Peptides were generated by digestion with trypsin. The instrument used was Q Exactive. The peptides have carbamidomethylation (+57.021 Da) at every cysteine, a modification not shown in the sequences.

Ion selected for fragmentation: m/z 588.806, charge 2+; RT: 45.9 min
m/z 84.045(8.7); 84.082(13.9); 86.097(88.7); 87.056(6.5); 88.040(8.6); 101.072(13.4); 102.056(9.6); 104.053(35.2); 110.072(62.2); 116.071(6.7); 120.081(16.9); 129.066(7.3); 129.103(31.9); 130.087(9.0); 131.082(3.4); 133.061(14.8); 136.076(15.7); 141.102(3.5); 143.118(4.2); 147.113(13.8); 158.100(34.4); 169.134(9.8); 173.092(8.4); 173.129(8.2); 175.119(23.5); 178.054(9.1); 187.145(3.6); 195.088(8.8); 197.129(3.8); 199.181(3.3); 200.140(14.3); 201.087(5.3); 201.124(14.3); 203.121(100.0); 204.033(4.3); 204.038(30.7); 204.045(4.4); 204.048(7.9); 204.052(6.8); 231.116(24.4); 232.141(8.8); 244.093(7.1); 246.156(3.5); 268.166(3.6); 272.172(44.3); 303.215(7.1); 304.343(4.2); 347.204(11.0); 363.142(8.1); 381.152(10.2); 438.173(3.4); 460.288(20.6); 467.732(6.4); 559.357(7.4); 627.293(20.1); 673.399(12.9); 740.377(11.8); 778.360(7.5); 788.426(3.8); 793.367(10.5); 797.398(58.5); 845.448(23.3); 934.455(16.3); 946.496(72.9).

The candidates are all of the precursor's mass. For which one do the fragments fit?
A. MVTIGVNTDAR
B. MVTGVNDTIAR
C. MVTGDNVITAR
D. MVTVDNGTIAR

C. Series b and y, matched ions: 5 for A, 7 for B, 10 for C and 6 for D.

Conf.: very strong, 99%
Assigned peaks:
86.097 immonium L/I
87.056 immonium N
88.040 immonium D
104.053 immonium M
175.119 y1
203.121 a2
231.116 b2
246.156 y2
347.204 y3
460.288 y4
559.357 y5
673.399 y6
788.426 y7
845.448 y8
946.496 y9
Further peaks fit a co-eluting peptide: DQHGIASYMR (2+, m/z 589.28): b2 244.093, b3 381.152, b4 438.173, y5 627.293, y6 740.377, y7 797.398, y8 934.455